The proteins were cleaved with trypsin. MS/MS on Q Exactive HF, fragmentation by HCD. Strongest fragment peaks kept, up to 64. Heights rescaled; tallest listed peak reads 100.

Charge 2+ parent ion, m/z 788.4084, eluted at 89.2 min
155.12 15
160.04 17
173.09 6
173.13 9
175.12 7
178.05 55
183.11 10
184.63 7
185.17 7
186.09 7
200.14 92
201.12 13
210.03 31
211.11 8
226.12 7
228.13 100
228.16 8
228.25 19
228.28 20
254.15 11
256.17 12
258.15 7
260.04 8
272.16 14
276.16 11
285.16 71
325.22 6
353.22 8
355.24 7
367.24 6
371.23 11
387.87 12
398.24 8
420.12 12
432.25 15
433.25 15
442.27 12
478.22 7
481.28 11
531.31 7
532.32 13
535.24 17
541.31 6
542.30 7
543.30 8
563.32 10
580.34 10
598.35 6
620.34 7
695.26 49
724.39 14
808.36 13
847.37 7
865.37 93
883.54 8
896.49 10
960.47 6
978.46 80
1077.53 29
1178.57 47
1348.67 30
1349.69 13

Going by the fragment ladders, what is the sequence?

For the precursor at m/z 788.4084 in charge state 2+, the neutral mass is 1574.802 Da.

Starting from water plus a proton (19.018), the y series reads from the C-terminus:
y2 276.16: +257.14 = tentatively E + K, or R + T, order unknown
y4 478.22: +202.06 = tentatively A + M, or D + S, order unknown
y5 535.24: +57.02 = G
y6 695.26: +160.02 = C(+57.02)
y7 808.36: +113.10 = L/I
y8 865.37: +57.01 = G
y9 978.46: +113.09 = L/I
y10 1077.53: +99.07 = V
y11 1178.57: +101.04 = T
y13 1348.67: +170.10 = tentatively A + V, or G + L/I, order unknown
End of the y ladder to MH+: 227.14 = tentatively A + R, or L/I + N, or Q + V, order unknown

The b series goes from the N-terminus, and its starting value is a proton (1.007):
b2 228.13: +227.12 = tentatively A + R, or L/I + N, or Q + V, order unknown
b3 285.16: +57.03 = G
b4 398.24: +113.08 = L/I
b6 598.35: +200.11 = tentatively L/I + S, or T + V, order unknown

These steps get as far as [227.12]GLTVLGLC(cam)G[202.06][257.14], leaving the gaps open. I and L are not distinguished.

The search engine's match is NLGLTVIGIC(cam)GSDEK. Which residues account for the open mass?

NL weighs 227.127, for the gap of 227.12.
SD weighs 202.059, for the gap of 202.06.
EK weighs 257.138, for the gap of 257.14.
Peptide mass: 1574.797 Da (calculated).

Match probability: 0.99
Fragment assignments:
  173.13 internal TV-CO
  183.11 internal TV-H2O
  200.14 a2
  201.12 internal TV
  211.11 b2-NH3
  228.13 b2
  254.15 internal GLT-H2O
  258.15 y2-H2O
  272.16 internal GLT
  276.16 y2
  285.16 b3
  371.23 internal GLTV
  398.24 b4
  420.12 internal C(cam)GSD
  478.22 y4
  481.28 b5-H2O
  535.24 y5
  580.34 b6-H2O
  598.35 b6
  695.26 y6
  808.36 y7
  847.37 y8-H2O
  865.37 y8
  978.46 y9
  1077.53 y10
  1178.57 y11
  1348.67 y13